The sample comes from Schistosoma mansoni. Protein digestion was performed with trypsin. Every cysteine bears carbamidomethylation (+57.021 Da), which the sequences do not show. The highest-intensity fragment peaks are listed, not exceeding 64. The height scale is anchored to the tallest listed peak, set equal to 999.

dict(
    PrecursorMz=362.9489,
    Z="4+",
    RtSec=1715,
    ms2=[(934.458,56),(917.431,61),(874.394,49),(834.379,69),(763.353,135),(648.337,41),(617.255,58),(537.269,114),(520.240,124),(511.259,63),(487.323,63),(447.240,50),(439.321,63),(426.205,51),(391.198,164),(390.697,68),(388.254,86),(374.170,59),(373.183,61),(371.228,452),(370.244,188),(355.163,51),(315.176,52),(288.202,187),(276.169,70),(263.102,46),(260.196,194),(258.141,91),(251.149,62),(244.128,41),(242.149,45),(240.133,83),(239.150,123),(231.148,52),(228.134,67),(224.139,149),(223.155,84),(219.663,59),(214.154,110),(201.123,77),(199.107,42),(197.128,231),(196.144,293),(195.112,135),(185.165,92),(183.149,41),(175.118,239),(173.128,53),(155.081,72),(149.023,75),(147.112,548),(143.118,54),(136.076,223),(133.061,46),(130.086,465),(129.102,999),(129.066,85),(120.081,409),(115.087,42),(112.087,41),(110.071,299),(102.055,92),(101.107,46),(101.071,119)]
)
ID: KFDEKDQAVQLK (confidence 0.99)
Mods: none
Formula: C64H105N17O21
Calculated mass: 1447.7671 Da
Mass error: -0.4 ppm
Order taken from the database: K1-F2, Q7-A8
Peak assignments: 129.102 = y1-H2O, 147.112 = y1, 130.086 = y1-NH3, 371.228 = y3-NH3, 120.081 = F immonium, 260.196 = y2, 370.244 = y3-H2O, 391.198 = b3, 763.353 = b6, 520.240 = b4, 101.071 = Q immonium, 102.055 = E immonium, 388.254 = y3, 276.169 = b2, 487.323 = y4, 373.183 = b3-H2O, 374.170 = b3-NH3, 874.394 = b7-NH3, 101.107 = a1, 648.337 = b5